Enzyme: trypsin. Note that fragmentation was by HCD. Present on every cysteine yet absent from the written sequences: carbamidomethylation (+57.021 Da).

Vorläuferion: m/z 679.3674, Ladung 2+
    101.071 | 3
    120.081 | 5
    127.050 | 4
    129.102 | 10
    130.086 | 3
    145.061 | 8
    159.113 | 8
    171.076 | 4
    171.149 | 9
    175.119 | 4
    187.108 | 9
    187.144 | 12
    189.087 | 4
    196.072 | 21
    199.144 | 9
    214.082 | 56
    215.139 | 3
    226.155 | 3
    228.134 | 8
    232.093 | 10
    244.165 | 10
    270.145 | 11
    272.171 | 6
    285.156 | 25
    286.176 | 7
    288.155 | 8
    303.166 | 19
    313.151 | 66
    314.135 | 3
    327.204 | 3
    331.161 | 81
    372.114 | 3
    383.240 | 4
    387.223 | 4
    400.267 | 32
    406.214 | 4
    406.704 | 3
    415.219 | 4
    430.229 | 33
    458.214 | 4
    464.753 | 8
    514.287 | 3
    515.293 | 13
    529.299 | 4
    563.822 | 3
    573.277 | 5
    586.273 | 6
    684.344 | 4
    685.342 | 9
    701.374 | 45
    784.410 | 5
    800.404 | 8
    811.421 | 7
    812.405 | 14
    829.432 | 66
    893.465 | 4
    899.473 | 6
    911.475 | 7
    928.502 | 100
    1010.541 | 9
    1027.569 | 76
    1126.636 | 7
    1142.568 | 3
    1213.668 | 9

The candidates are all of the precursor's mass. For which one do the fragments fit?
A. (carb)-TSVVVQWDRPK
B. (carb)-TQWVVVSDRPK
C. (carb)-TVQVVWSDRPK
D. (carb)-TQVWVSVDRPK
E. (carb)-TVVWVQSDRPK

Option A: (carb)-TSVVVQWDRPK. How many b and y ions does each candidate match? 18 for A, 5 for B, 5 for C, 5 for D and 5 for E.

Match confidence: confident
Labelled peaks:
244.165	y2
400.267	y3
515.293	y4
701.374	y5
829.432	y6
415.219	y6 2+
928.502	y7
464.753	y7 2+
1027.569	y8
514.287	y8 2+
1126.636	y9
563.822	y9 2+
1213.668	y10
145.061	b1
232.093	b2
331.161	b3
430.229	b4
529.299	b5
129.102	y1-H2O
130.086	y1-NH3
226.155	y2-H2O
383.240	y3-NH3
684.344	y5-NH3
811.421	y6-H2O
812.405	y6-NH3
406.214	y6-H2O 2+
406.704	y6-NH3 2+
911.475	y7-NH3
1010.541	y8-NH3
214.082	b2-H2O
313.151	b3-H2O
303.166	a3
159.113	internal SV-CO
171.149	internal VV-CO
187.108	internal SV
199.144	internal VV
228.134	internal VQ
286.176	internal SVV
327.204	internal VVQ
458.214	internal WDR
586.273	internal QWDR
101.071	immonium Q